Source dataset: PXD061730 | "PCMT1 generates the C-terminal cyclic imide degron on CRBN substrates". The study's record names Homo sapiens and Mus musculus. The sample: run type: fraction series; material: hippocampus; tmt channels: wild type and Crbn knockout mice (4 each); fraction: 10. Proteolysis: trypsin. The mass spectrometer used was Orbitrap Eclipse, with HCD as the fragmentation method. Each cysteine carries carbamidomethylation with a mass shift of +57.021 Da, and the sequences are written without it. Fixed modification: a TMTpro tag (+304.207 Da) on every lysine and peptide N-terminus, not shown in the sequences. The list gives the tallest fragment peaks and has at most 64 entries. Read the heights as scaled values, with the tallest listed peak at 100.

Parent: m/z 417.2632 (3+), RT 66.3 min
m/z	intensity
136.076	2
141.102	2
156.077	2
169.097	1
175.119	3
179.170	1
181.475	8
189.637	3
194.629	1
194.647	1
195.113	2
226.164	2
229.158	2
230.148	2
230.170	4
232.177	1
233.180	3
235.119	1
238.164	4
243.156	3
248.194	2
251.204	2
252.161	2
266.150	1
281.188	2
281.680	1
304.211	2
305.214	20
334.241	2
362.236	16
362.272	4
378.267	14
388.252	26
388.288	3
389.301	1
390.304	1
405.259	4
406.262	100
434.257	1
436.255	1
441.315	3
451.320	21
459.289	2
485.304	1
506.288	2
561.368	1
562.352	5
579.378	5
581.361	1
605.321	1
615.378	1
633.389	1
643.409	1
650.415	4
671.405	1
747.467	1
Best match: TPPAGAK, very high
Modified residues: only the fixed ones; Bond coverage: 5 of 6; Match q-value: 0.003; Neutral mass: 1248.768 Da; Cleavage: one end was not made by the enzyme; Residues the ladder does not order: G5-A6
Labelled peaks:
136.076	2	none
141.102	2	int(PA-CO)
156.077	2	none
169.097	1	int(PA)
175.119	3	none
179.170	1	none
181.475	8	none
189.637	3	none
194.629	1	none
194.647	1	none
195.113	2	int(PP)
226.164	2	y1++
229.158	2	none
230.148	2	none
230.170	4	none
232.177	1	none
233.180	3	none
235.119	1	none
238.164	4	none
243.156	3	none
248.194	2	none
251.204	2	none
252.161	2	none
266.150	1	int(PPA)
281.188	2	none
281.680	1	y3-NH3++
304.211	2	none
305.214	20	cleaved tag
334.241	2	none
362.236	16	none
362.272	4	none
378.267	14	a1+
388.252	26	none
388.288	3	none
389.301	1	none
390.304	1	none
405.259	4	none
406.262	100	b1+
434.257	1	none
436.255	1	none
441.315	3	none
451.320	21	y1+
459.289	2	none
485.304	1	b2-H2O+
506.288	2	none
561.368	1	y3-H2O+
562.352	5	y3-NH3+
579.378	5	y3+
581.361	1	none
605.321	1	none
615.378	1	none
633.389	1	y4-NH3+
643.409	1	a4+
650.415	4	y4+
671.405	1	b4+
747.467	1	y5+